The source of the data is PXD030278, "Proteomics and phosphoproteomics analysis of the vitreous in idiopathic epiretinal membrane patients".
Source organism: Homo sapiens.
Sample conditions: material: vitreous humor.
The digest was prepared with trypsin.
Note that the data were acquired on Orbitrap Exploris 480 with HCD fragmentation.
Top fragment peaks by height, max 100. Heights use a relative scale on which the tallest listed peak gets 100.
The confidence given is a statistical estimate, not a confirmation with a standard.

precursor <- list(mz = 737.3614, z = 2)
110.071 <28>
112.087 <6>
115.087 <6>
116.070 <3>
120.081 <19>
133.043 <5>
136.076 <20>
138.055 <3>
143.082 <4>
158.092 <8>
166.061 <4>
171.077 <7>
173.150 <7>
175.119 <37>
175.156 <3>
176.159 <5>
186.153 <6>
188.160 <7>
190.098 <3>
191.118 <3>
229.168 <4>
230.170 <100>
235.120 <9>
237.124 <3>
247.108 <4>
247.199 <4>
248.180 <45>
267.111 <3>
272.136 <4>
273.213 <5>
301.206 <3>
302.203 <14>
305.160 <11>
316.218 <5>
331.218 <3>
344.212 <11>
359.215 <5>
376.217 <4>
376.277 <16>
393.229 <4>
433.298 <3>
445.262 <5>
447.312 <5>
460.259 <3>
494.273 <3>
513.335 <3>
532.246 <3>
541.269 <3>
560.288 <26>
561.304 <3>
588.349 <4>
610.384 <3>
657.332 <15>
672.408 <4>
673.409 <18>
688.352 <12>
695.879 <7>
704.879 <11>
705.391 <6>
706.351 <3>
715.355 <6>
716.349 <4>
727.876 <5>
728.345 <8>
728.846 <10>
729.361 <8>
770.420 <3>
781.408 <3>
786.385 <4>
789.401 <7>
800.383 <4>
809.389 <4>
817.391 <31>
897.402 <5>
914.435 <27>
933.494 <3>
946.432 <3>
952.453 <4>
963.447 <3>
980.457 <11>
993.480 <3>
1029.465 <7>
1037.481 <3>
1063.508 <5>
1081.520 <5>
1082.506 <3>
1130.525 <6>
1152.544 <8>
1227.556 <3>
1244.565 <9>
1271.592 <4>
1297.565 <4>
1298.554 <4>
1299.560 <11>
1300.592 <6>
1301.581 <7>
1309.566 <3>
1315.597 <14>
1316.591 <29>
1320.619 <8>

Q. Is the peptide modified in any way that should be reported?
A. Yes, a TMT 6/10/11-plex tag on the N-terminus.

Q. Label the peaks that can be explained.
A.
| m/z | ion |
|---|---|
| 112.087 | R-NH3 immonium |
| 120.081 | F immonium |
| 136.076 | Y immonium |
| 158.092 | y1-NH3 |
| 175.119 | y1 |
| 230.170 | intact tag |
| 305.160 | y2-NH3 |
| 316.218 | a1 |
| 344.212 | b1 |
| 393.229 | y3 |
| 445.262 | b2 |
| 494.273 | y4 |
| 560.288 | b3 |
| 657.332 | y5 |
| 688.352 | b4 |
| 728.345 | precursor-H2O++ |
| 728.846 | precursor-NH3++ |
| 786.385 | y6 |
| 789.401 | a5 |
| 817.391 | b5 |
| 897.402 | y7-NH3 |
| 914.435 | y7 |
| 952.453 | a6 |
| 980.457 | b6 |
| 1029.465 | y8 |
| 1063.508 | b7-H2O |
| 1081.520 | b7 |
| 1130.525 | y9 |
| 1152.544 | b8 |

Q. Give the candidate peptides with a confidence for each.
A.
- [+229.1629]-NTDQEYTAFR (confidence 0.99)

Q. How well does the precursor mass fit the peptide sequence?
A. The expected m/z is 737.3622, making the error -1.1 ppm.

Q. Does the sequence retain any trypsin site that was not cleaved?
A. The peptide contains none.